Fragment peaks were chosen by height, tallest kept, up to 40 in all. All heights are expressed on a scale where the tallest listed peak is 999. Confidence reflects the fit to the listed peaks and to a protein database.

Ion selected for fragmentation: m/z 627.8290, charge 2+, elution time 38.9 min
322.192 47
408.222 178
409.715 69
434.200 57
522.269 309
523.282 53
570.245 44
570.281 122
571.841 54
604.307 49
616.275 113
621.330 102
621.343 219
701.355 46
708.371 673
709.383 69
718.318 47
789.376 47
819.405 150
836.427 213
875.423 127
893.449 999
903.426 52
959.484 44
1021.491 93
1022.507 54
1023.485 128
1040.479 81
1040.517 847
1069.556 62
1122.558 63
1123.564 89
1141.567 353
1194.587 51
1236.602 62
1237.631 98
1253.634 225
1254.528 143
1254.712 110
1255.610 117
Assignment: ITFGQSVNFGGK - 99%
Modifications: none
Monoisotopic mass: 1253.6404 Da
Mass error: +2.4 ppm
Matched intensity: 65%
Backbone bonds with an ion: 8 of 11
Neutral mass: 1253.643 Da
Residues the ladder does not order: F9-K12
Interpreted peaks: y4 408.222; y5 522.269; y6 621.330; y7 708.371; y8 836.427; y9 893.449; y10 1040.517; y11 1141.567; y6-NH3 604.307; y8-NH3 819.405; y8-H2O++ 409.715; y10-H2O 1022.507; y10-NH3 1023.485; y11-H2O 1123.564

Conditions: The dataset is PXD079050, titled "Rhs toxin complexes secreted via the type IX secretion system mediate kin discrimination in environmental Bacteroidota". The biological source of the sample is Chryseobacterium nematophagum. The protein sample was treated with trypsin for digestion. The instrument used was timsTOF HT.